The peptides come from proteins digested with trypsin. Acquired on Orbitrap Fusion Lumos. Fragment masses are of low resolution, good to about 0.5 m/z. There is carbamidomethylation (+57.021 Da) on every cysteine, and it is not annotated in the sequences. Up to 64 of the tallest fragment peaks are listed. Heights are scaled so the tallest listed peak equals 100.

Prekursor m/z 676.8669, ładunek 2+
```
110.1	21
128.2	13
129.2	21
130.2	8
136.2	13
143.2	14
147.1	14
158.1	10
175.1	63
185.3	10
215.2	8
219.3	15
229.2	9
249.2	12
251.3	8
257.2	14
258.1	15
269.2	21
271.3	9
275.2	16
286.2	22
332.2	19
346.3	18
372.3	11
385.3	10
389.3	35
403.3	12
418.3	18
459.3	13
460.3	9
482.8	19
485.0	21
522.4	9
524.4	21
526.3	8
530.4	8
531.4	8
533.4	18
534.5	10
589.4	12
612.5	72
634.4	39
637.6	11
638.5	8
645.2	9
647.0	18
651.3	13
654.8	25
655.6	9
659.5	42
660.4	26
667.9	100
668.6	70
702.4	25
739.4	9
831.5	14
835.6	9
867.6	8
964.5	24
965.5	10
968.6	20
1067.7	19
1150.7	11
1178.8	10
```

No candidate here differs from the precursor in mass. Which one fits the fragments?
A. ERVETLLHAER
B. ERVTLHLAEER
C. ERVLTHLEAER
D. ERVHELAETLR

The answer is ERVHELAETLR, option D.

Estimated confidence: confident
Explained peaks: 175.1: y1 | 389.3: y3 | 589.4: y5 | 702.4: y6 | 831.5: y7 | 968.6: y8 | 485.0: y8++ | 1067.7: y9 | 612.5: y10++ | 286.2: b2 | 385.3: b3 | 522.4: b4 | 651.3: b5 | 835.6: b7 | 964.5: b8 | 1178.8: b10 | 158.1: y1-NH3 | 372.3: y3-NH3 | 269.2: b2-NH3 | 258.1: a2 | 1150.7: a10 | 667.9: parent-H2O++ | 110.1: imm H | 965.5: b8 iso1